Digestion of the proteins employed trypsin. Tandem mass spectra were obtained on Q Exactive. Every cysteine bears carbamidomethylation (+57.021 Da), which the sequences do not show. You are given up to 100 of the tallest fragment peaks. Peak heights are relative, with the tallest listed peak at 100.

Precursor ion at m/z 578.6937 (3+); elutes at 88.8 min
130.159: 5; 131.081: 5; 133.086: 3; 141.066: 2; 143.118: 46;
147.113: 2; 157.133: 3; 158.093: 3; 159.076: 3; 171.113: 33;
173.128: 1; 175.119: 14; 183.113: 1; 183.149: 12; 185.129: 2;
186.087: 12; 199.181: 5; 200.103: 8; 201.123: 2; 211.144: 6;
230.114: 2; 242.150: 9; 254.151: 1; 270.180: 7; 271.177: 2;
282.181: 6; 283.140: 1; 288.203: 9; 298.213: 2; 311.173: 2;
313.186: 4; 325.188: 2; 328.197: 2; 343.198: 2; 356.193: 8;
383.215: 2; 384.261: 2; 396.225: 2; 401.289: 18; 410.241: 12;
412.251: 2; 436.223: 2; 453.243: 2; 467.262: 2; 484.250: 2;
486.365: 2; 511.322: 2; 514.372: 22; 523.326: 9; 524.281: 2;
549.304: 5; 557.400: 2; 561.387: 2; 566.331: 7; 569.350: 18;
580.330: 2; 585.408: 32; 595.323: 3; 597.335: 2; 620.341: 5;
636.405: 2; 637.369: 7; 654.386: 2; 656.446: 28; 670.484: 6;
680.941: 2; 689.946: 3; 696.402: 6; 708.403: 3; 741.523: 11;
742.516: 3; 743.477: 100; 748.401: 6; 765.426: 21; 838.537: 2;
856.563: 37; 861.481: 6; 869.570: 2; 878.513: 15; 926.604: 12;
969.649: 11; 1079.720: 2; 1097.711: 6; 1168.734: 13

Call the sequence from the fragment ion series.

For precursor m/z 578.6937 and charge 3+: neutral mass 1733.059 Da.

The y-ion series, read from the C-terminus, with a start of 19.018 (water plus a proton):
y1 175.119: +156.101 = R
y2 288.203: +113.084 = L/I
y3 401.289: +113.086 = L/I
y4 514.372: +113.083 = L/I
y5 585.408: +71.036 = A
y6 656.446: +71.038 = A
y7 743.477: +87.031 = S
y8 856.563: +113.086 = L/I
y9 969.649: +113.086 = L/I
y10 1097.711: +128.062 = Q
y11 1168.734: +71.023 = A
Last y ion to MH+: 565.33 = residues left unassigned

In the b series, reading runs from the N-terminus and begins at a proton (1.007):
b2 171.113: +170.106 = tentatively A + V, or G + L/I, order unknown
b3 242.150: +71.037 = A
b4 356.193: +114.043 = N
b5 453.243: +97.050 = P
b6 566.331: +113.088 = L/I
b7 637.369: +71.038 = A
b8 765.426: +128.057 = Q
b9 878.513: +113.087 = L/I

From these steps alone: (170.106 Da)ANPLAQLLSAALLLR. Read L as L or I.

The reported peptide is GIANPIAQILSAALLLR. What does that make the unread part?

170.106 = GI (calculated 170.106)
The peptide's calculated mass is 1733.056 Da.

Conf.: confident, 99%
Assignments: 175.12 [y1 +R]; 288.20 [y2 +L]; 401.29 [y3 +L]; 514.37 [y4 +L]; 585.41 [y5 +A]; 656.45 [y6 +A]; 743.48 [y7 +S]; 856.56 [y8 +L]; 969.65 [y9 +I]; 1097.71 [y10 +Q]; 1168.73 [y11 +A]; 689.95 [y13++ +PI]; 171.11 [b2 +GI]; 242.15 [b3 +A]; 356.19 [b4 +N]; 453.24 [b5 +P]; 566.33 [b6 +I]; 637.37 [b7 +A]; 765.43 [b8 +Q]; 878.51 [b9 +I]; 158.09 [y1-NH3]; 271.18 [y2-NH3]; 384.26 [y3-NH3]; 680.94 [y13-H2O++]; 436.22 [b5-NH3]; 549.30 [b6-NH3]; 620.34 [b7-NH3]; 748.40 [b8-NH3]; 861.48 [b9-NH3]; 143.12 [a2]; 328.20 [a4]; 131.08 [int. SA-CO]; 141.07 [int. SA-H2O]; 157.13 [int. IA-CO]; 159.08 [int. SA]; 173.13 [int. LS-CO]; 183.11 [int. LS-H2O]; 183.15 [int. PI-CO]; 185.13 [int. IA]; 186.09 [int. AN]; 200.10 [int. AQ]; 201.12 [int. LS]; 211.14 [int. PI]; 230.11 [int. SAA]; 282.18 [int. PIA]; 283.14 [int. ANP]; 298.21 [int. ALL]; 313.19 [int. IAQ]; 325.19 [int. NPI]; 343.20 [int. LSAA]; 396.23 [int. IANP]; 410.24 [int. PIAQ]; 523.33 [int. PIAQI]; 636.41 [int. PIAQIL]